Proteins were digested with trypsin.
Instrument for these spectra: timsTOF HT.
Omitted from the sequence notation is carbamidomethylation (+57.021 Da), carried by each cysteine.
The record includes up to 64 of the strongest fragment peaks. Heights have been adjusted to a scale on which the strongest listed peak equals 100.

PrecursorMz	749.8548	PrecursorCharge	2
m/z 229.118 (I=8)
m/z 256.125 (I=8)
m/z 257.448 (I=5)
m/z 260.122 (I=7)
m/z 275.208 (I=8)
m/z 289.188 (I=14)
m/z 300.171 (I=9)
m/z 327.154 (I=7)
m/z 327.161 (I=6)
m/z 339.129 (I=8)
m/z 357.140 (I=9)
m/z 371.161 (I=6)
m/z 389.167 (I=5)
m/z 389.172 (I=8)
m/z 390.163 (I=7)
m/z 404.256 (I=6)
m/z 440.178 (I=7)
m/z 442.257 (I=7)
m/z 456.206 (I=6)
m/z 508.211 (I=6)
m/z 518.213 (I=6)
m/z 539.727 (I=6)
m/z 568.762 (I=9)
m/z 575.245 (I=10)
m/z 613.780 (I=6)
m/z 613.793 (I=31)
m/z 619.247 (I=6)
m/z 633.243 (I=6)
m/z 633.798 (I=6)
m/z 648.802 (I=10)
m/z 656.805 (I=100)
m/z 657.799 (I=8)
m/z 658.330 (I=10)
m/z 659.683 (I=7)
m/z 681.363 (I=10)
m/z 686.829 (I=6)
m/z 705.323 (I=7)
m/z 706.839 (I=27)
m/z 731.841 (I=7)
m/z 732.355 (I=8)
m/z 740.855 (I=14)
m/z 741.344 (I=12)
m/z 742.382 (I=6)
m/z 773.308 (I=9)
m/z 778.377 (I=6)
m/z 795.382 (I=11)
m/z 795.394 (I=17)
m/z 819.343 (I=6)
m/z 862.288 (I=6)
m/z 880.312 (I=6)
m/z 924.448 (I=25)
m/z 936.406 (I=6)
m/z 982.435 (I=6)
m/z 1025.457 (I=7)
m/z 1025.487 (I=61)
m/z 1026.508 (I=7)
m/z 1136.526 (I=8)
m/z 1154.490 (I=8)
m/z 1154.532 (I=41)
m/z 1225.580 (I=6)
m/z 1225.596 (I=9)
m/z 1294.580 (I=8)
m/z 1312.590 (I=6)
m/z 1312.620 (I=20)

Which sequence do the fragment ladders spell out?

For the precursor at m/z 749.8548 in charge state 2+, the neutral mass is 1497.695 Da.

y ions: C-terminus first, starting mass water plus a proton (19.018):
y2 275.208: +256.190 = a gap consistent with K + K
y3 404.256: +129.048 = E
y5 681.363: +277.107 = a gap that could be N + Y
y6 795.394: +114.031 = N
y7 924.448: +129.054 = E
y8 1025.487: +101.039 = T
y9 1154.532: +129.045 = E
y10 1225.580: +71.048 = A
Between the last y ion and the whole peptide (MH+): 273.12 = a gap that could be C(+57.02) + L/I, or S + W

That gives <273.12>AETEN<277.107>E<256.190>; these steps do not settle the rest.

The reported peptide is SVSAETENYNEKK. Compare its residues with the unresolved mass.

273.12: SVS, 273.132 by calculation
277.107: YN, 277.106 by calculation
256.190: KK, 256.190 by calculation
Its calculated mass is 1497.695 Da, and the precursor gives 1497.695.

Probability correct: 99%
Fragment annotation:
256.125	b3-H2O
275.208	y2
327.161	b4-H2O
389.167	internal-SAET
404.256	y3
456.206	b5-H2O
568.762	y9-H2O++
656.805	y11++
681.363	y5
740.855	prec-H2O++
741.344	prec-NH3++
778.377	y6-NH3
795.394	y6
924.448	y7
1025.487	y8
1136.526	y9-H2O
1154.532	y9
1225.580	y10
1294.580	y11-H2O
1312.590	y11